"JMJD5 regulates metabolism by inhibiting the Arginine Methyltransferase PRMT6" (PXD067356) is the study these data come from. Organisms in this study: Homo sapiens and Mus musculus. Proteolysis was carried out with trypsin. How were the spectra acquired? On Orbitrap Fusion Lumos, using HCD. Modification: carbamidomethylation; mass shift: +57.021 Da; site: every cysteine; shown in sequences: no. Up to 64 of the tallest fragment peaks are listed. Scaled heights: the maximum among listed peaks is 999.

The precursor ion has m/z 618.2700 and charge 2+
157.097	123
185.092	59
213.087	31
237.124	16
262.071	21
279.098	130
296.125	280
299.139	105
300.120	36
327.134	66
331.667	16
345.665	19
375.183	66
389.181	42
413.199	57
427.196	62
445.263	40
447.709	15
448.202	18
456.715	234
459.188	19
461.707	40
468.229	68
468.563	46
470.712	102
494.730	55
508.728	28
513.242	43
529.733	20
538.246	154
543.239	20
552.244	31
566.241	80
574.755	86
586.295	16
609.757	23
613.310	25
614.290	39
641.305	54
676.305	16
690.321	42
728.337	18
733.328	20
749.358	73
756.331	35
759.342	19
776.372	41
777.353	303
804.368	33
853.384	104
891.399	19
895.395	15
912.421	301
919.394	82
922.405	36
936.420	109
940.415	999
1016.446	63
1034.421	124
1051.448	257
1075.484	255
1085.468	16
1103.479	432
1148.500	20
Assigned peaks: y2 +YN 296.13; y3 +Y 459.19; y7 936.42; y8 +D 1051.45; y9 +P 1148.50; y9²⁺ 574.76; b2 +SP 185.09; b3 +D 300.12; b5 +GR 513.24; b6 +T 614.29; b7 +Y 777.35; b7²⁺ 389.18; b8 +Y 940.42; b8²⁺ 470.71; b9 +Y 1103.48; b9²⁺ 552.24; y2-NH3 279.10; y7-NH3 919.39; y8-NH3 1034.42; y9-NH3²⁺ 566.24; b7-H2O 759.34; b8-H2O 922.41; b8-H2O²⁺ 461.71; b9-H2O 1085.47; b9-H2O²⁺ 543.24; a2 157.10; a6 586.30; a7 749.36; a8 912.42; a9 1075.48; p-NH3²⁺ 609.76; int PD 213.09; int YY-CO 299.14; int YY 327.13; int PDGRTY 690.32
Hits:
1. SPDGRTYYYN: 0.99
Modified residues: none
Formula: C55H74N14O19
Calculated monoisotopic mass: 1234.5255 Da
Precursor error: -0.0 ppm
Bond coverage: 8 of 9
Cleavage: one end was not made by the enzyme
Order taken from the database: G4-R5